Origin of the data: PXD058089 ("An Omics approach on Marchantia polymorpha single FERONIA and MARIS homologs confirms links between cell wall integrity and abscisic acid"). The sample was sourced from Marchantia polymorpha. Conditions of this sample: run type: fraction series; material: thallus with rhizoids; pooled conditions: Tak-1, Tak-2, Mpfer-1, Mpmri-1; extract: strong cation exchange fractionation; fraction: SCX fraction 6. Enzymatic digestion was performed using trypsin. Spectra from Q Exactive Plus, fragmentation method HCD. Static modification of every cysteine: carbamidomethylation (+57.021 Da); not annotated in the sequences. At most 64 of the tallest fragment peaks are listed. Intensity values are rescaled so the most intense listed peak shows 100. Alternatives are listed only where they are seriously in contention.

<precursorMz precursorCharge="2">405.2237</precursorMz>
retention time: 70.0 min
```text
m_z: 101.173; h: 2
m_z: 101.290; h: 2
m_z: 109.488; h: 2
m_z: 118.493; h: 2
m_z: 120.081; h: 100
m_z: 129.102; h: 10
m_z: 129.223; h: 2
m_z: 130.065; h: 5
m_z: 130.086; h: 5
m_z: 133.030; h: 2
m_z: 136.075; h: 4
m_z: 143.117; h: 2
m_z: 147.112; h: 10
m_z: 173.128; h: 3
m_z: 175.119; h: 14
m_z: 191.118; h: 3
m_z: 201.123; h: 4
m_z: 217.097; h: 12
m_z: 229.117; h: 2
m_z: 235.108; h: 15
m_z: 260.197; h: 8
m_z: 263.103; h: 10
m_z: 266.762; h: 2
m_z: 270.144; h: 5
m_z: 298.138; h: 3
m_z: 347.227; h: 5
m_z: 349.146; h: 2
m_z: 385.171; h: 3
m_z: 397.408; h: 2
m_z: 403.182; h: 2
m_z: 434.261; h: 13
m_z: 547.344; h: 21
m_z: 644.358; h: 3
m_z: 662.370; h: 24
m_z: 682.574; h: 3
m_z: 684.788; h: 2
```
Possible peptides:
#1 FDLSSIK (98%)
PTMs: none
Error: -0.3 ppm
Matched intensity: 76%
Backbone bonds with an ion: 6 of 6
Observed mass: 808.433 Da
Marked peaks: 120.081 is imm. F, 129.102 is y1-H2O+, 130.086 is y1-NH3+, 147.112 is y1+, 173.128 is internal LS-CO, 201.123 is internal LS, 229.117 is internal DL, 235.108 is a2+, 260.197 is y2+, 263.103 is b2+, 347.227 is y3+, 403.182 is internal DLSS, 434.261 is y4+, 547.344 is y5+, 644.358 is y6-H2O+, 662.370 is y6+